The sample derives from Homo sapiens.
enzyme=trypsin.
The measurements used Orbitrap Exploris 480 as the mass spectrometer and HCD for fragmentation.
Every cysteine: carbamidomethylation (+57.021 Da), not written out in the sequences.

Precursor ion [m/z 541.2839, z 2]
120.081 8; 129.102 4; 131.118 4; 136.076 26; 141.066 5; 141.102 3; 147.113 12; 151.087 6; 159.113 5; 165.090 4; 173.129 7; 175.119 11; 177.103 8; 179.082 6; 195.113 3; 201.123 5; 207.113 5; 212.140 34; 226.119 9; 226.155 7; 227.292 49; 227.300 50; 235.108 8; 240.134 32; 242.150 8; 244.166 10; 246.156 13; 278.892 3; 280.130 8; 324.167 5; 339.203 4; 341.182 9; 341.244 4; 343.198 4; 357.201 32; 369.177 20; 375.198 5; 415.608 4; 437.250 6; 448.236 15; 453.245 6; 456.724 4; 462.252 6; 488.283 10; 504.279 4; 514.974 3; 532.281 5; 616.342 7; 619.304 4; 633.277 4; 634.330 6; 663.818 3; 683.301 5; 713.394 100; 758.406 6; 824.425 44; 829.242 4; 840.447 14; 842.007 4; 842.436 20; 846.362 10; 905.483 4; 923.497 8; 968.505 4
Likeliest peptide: [Gln->pyro-Glu]-QKEHKETAK (prob. 80%)
Interpreted peaks:
120.081 8 ?; 129.102 4 y1-H2O; 131.118 4 ?; 136.076 26 ?; 141.066 5 ?; 141.102 3 ?; 147.113 12 y1; 151.087 6 ?; 159.113 5 ?; 165.090 4 ?; 173.129 7 ?; 175.119 11 ?; 177.103 8 ?; 179.082 6 ?; 195.113 3 ?; 201.123 5 y2-NH3; 207.113 5 ?; 212.140 34 a2; 226.119 9 ?; 226.155 7 ?; 227.292 49 ?; 227.300 50 ?; 235.108 8 ?; 240.134 32 b2; 242.150 8 ?; 244.166 10 ?; 246.156 13 ?; 278.892 3 ?; 280.130 8 ?; 324.167 5 ?; 339.203 4 ?; 341.182 9 a3; 341.244 4 ?; 343.198 4 ?; 357.201 32 y6(2+); 369.177 20 b3; 375.198 5 ?; 415.608 4 ?; 437.250 6 ?; 448.236 15 y4; 453.245 6 ?; 456.724 4 ?; 462.252 6 ?; 488.283 10 ?; 504.279 4 ?; 514.974 3 ?; 532.281 5 prec-H2O(2+); 616.342 7 ?; 619.304 4 ?; 633.277 4 ?; 634.330 6 b5; 663.818 3 ?; 683.301 5 ?; 713.394 100 y6; 758.406 6 ?; 824.425 44 y7-H2O; 829.242 4 ?; 840.447 14 ?; 842.007 4 ?; 842.436 20 y7; 846.362 10 ?; 905.483 4 ?; 923.497 8 ?; 968.505 4 ?